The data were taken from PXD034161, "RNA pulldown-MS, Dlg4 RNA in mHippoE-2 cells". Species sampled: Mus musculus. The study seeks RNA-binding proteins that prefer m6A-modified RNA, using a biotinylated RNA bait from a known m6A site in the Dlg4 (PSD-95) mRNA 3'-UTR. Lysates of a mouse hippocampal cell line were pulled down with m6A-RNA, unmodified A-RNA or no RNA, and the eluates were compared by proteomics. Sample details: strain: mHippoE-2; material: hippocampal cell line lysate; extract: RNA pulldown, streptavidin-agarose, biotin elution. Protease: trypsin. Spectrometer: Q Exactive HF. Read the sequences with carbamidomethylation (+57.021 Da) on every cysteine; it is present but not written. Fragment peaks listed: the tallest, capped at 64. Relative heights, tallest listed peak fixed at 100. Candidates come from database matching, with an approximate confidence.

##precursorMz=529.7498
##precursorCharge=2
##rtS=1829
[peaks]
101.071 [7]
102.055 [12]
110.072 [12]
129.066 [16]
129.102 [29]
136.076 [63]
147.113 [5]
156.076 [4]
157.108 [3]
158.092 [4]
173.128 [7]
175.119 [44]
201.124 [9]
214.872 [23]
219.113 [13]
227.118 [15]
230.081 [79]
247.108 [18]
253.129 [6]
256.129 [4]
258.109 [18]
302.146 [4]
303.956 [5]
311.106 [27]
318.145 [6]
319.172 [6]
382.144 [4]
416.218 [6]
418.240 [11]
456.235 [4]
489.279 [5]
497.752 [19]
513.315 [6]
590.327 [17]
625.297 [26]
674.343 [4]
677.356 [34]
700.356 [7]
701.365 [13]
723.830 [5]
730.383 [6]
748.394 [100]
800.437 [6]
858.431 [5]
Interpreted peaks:
175.119: y1 +R
319.172: y3 +GS
418.240: y4 +V
489.279: y5 +A
590.327: y6 +T
677.356: y7 +S
748.394: y8 +A
311.106: b2 +YM[Oxidation]
382.144: b3 +A
157.108: y1-H2O
158.092: y1-NH3
302.146: y3-NH3
730.383: y8-H2O
247.108: b2-CH4SO
318.145: b3-CH4SO
497.752: precursor-CH4SO++
136.076: immonium Y
Likeliest peptide: YM[Oxidation]ASTAVGSR
How sure: 99%
Formula: C43H71N13O16S | Monoisotopic mass: 1057.4862 Da | Error: -1.1 ppm | Intensity explained: 52% | Cleavages seen: 7 of 9 | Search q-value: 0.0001 | Neutral mass: 1057.485 Da